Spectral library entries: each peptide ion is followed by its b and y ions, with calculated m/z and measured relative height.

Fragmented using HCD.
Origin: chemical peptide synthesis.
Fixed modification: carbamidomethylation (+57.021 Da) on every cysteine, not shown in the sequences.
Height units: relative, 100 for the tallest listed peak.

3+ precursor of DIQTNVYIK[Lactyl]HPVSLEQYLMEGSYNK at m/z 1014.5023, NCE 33
147.113|25 = y1
229.118|65 = b2
261.156|41 = y2
357.177|53 = b3
424.219|26 = y3
458.225|29 = b4
511.251|23 = y4
568.273|70 = y5
572.267|10 = b5
671.336|25 = b6
697.315|48 = y6
828.356|61 = y7
834.399|9 = b7
879.424|14 = y15++
941.440|57 = y8
947.954|27 = y16++
1048.012|26 = y17++
1104.503|43 = y9
1186.086|50 = y19++
1232.562|23 = y10
1235.620|22 = y20++
1292.641|25 = y21++
1343.165|26 = y22++
1361.604|25 = y11
1474.688|18 = y12
1561.720|47 = y13
1660.789|9 = y14
1757.841|100 = y15
1894.900|18 = y16

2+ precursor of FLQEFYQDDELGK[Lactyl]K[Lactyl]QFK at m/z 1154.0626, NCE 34
147.113|22 = y1
261.160|38 = b2
294.181|16 = y2
389.218|46 = b3
422.240|34 = y3
518.261|26 = b4
622.356|100 = y4
822.472|24 = y5
879.493|82 = y6
992.578|34 = y7
1121.620|25 = y8
1236.647|33 = y9
1351.674|57 = y10
1479.733|26 = y11
1642.796|45 = y12
1789.864|12 = y13

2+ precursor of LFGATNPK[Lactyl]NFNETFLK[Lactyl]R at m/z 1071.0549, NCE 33
175.119|28 = y1
261.160|11 = b2
318.181|16 = b3
375.235|9 = y2
389.218|5 = b4
488.319|6 = y3
604.309|9 = b6
736.435|13 = y5
769.404|26 = y11++
865.478|11 = y6
979.521|24 = y7
1126.589|25 = y8
1240.632|46 = y9
1440.748|10 = y10
1537.801|100 = y11
1651.844|17 = y12
1752.891|9 = y13

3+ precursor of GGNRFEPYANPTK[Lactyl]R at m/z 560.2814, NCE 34
115.050|1 = b2
175.119|21 = y1
229.093|1 = b3
287.171|34 = y4++
331.156|2 = b6++
344.193|2 = y5++
375.235|8 = y2
379.683|26 = b7++
379.711|1 = y6++
385.194|7 = b4
461.214|7 = b8++
476.283|17 = y3
496.733|5 = b9++
509.769|2 = y8++
532.263|6 = b5
553.754|1 = b10++
573.336|100 = y4
661.305|49 = b6
687.378|42 = y5
758.358|4 = b7
758.416|27 = y6
782.897|2 = y12++
921.421|19 = b8
992.458|18 = b9
1018.532|4 = y8
1106.501|10 = b10

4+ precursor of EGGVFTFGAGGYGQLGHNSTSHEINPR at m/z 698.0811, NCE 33
175.119|15 = y1
187.071|4 = b2
244.093|49 = b3
272.172|29 = y2
343.161|21 = b4
383.204|15 = y6++
386.215|24 = y3
426.720|9 = y7++
487.911|5 = y13+++
490.230|5 = b5
499.299|27 = y4
520.760|5 = y9++
549.605|19 = y15+++
577.781|14 = y10++
603.959|12 = y16+++
622.966|8 = y17+++
628.341|28 = y5
641.973|35 = y18+++
646.311|28 = y11++
665.652|17 = y19+++
674.821|61 = y12++
684.660|34 = y20+++
731.363|54 = y13++
733.682|22 = y21+++
765.400|18 = y6
767.365|5 = y22+++
795.367|10 = b8
795.393|10 = y14++
816.388|7 = y23+++
823.903|84 = y15++
852.432|21 = y7
905.435|33 = y16++
933.946|32 = y17++
953.480|16 = y8
962.456|98 = y18++
969.442|9 = b20++
997.975|32 = y19++
1026.486|100 = y20++
1040.512|23 = y9
1081.488|3 = b22++
1100.020|33 = y21++
1143.510|5 = b12
1150.544|7 = y22++
1154.555|32 = y10
1291.614|11 = y11
1348.635|26 = y12
1461.719|8 = y13